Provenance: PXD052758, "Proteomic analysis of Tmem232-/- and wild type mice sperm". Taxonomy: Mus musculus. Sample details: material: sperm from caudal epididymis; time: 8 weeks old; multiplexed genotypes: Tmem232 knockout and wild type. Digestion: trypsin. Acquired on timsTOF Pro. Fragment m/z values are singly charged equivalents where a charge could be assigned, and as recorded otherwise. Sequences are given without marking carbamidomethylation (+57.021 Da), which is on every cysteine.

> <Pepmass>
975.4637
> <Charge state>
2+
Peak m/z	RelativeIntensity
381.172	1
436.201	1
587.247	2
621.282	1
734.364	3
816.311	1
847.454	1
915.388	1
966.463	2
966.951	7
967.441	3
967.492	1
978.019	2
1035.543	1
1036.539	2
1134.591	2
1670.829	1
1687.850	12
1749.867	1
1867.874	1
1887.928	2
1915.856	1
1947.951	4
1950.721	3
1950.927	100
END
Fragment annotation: 436.201 is y4, 621.282 is y6 +NA, 734.364 is y7 +L, 847.454 is y8 +L, 1035.543 is y10 +TS, 1134.591 is y11 +V, 1687.850 is y16, 587.247 is b5, 816.311 is b7 +DN, 915.388 is b8 +V, 1670.829 is y16-NH3, 966.463 is parent-H2O++, 966.951 is parent-NH3++
First choice: M(+15.99)DPLNDNVTSLLNASSDK, probable, 85%
PTMs: oxidation on M1 | Elemental formula: C79H132N22O33S | Cleavages seen: 8 of 17 | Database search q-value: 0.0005 | Species: Mus musculus | Stretches of unproven order: M1-D2, P3-N5, D6-N7, T9-S10, N13-A14, S15-K18